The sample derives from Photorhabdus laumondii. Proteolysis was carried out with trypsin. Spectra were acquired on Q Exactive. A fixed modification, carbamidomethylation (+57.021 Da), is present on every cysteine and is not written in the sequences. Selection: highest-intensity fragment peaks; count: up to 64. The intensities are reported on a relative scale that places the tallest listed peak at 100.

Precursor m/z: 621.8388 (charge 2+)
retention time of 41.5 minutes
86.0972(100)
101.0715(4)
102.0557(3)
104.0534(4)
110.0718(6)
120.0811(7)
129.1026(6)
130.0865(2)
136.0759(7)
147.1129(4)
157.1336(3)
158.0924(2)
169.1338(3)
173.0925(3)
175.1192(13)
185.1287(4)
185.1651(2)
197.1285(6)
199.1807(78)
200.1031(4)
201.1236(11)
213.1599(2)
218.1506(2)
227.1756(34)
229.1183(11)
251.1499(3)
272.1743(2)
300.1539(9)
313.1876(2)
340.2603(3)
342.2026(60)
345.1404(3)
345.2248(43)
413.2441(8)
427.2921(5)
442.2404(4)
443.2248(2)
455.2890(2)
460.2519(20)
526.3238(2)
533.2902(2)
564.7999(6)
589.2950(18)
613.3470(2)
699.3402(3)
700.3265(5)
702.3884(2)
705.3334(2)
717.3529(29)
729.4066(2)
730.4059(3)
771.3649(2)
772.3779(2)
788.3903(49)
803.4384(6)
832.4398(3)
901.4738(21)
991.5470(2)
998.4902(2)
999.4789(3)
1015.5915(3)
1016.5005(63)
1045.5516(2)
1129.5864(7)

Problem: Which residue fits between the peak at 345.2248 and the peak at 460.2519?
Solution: Difference 115.0271, in line with asparagine (N) with deamidation (residue mass 115.0269).

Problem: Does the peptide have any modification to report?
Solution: Yes, it carries deamidation on N8.

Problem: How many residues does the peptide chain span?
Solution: 11 residues.

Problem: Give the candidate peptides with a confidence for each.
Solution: {"LLDLAQEN[Deamidated]GLR": "very strong"}

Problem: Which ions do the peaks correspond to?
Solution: Imm-L/I at 86.0972, Imm-Q at 101.0715, Imm-E at 102.0557, int(LA-CO) at 157.1336, y(1)-NH3 at 158.0924, y(1) at 175.1192, int(LA) at 185.1287, a(2) at 199.1807, int(AQ) at 200.1031, int(LD-CO) at 201.1236, b(2) at 227.1756, int(LD) at 229.1183, int(DLA) at 300.1539, int(LAQ) at 313.1876, b(3) at 342.2026, y(3) at 345.2248, int(LDLA) at 413.2441, a(4) at 427.2921, y(8)-H2O(2+) at 442.2404, y(4)-NH3 at 443.2248, b(4) at 455.2890, y(4) at 460.2519, b(5) at 526.3238, y(5) at 589.2950, y(6)-H2O at 699.3402, y(6)-NH3 at 700.3265, y(6) at 717.3529, y(7)-NH3 at 771.3649, y(7)-NH3 13C at 772.3779, y(7) at 788.3903, y(8) at 901.4738, y(9)-H2O at 998.4902, y(9)-NH3 at 999.4789, y(9) at 1016.5005, y(10) at 1129.5864

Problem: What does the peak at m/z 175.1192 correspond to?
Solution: That peak, m/z 175.1192, is y(1): the last residue (R), charge 1+.